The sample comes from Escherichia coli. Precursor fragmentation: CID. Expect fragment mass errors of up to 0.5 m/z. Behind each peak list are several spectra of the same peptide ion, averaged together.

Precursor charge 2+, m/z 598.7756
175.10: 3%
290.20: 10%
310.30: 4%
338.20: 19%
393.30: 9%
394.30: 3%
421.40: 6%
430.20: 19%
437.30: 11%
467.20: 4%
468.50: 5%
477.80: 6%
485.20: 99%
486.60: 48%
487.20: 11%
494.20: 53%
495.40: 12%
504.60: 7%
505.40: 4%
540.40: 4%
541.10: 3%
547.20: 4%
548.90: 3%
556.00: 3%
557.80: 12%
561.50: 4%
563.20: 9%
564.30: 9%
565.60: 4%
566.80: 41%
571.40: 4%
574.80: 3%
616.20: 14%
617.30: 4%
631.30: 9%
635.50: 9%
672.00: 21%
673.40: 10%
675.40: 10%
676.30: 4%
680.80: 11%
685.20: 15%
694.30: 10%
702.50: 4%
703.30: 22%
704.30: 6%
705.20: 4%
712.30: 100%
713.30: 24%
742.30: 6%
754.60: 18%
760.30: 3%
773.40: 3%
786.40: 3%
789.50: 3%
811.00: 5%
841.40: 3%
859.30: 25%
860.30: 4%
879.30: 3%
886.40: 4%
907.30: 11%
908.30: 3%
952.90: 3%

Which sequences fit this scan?
Q[Gln->pyro-Glu]LLM[Oxidation]MSGFDR
Probability correct: 0.99

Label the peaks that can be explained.
175.10 is y1; 290.20 is y2; 437.30 is y3; 494.20 is y4; 712.30 is y6; 859.30 is y7; 430.20 is y7^2; 486.60 is y8^2; 338.20 is b3; 485.20 is b4; 616.20 is b5; 703.30 is b6; 760.30 is b7; 907.30 is b8; 563.20 is y5-H2O; 694.30 is y6-H2O; 841.40 is y7-H2O; 467.20 is b4-H2O; 685.20 is b6-H2O; 742.30 is b7-H2O; 310.30 is a3; 495.40 is y4 13C; 617.30 is b5 13C; 704.30 is b6 13C; 713.30 is y6 13C; 860.30 is y7 13C; 908.30 is b8 13C

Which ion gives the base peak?
The signal at m/z 712.30 corresponds to y6, namely the last 6 residues (MSGFDR), charge 1+.

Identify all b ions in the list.
b3, b4, b5, b6, b7 and b8.

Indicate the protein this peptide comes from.
Aspartate--tRNA ligase (aspS, P21889), residues 199 to 208.